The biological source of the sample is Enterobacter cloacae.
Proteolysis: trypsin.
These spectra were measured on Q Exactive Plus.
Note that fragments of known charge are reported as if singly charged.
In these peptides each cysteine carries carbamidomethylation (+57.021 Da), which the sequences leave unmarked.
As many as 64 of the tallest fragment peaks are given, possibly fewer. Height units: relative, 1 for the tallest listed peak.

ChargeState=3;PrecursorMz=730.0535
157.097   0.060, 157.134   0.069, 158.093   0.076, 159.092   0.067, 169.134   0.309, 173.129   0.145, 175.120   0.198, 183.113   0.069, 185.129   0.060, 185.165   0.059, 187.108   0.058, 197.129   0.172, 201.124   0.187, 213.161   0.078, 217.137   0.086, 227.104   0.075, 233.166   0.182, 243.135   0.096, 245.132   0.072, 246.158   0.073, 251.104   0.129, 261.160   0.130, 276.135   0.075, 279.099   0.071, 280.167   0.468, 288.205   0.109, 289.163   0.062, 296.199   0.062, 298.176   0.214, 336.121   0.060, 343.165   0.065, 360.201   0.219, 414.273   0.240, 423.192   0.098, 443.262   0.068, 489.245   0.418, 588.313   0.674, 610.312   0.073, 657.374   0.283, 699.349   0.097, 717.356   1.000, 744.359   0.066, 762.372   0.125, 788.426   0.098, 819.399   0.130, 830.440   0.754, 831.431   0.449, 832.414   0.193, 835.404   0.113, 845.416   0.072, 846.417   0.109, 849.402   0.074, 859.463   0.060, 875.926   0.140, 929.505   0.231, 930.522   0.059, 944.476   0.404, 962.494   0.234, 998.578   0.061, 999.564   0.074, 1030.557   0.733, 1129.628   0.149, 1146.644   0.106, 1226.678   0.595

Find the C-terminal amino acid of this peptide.
Arginine, R.

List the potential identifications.
IFTEDGVSIPVTVIEVEANR, probability 0.99

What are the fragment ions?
{"717.356": "y6", "830.440": "y7", "1030.557": "y9", "588.313": "y5", "1226.678": "y11", "280.167": "SIP-H2O internal", "489.245": "y4", "944.476": "b9-H2O", "169.134": "PV-CO internal", "962.494": "b9", "929.505": "y8", "360.201": "y3", "298.176": "SIP internal", "175.120": "y1", "201.124": "SI internal", "233.166": "a2", "197.129": "PV internal", "1129.628": "y10", "173.129": "SI-CO internal", "261.160": "b2", "762.372": "b7", "699.349": "y6-H2O", "243.135": "IE internal", "213.161": "VI internal", "158.093": "y1-NH3", "849.402": "b8", "183.113": "SI-H2O internal", "744.359": "b7-H2O", "289.163": "y2", "157.097": "GV internal", "185.165": "VI-CO internal", "187.108": "VS internal"}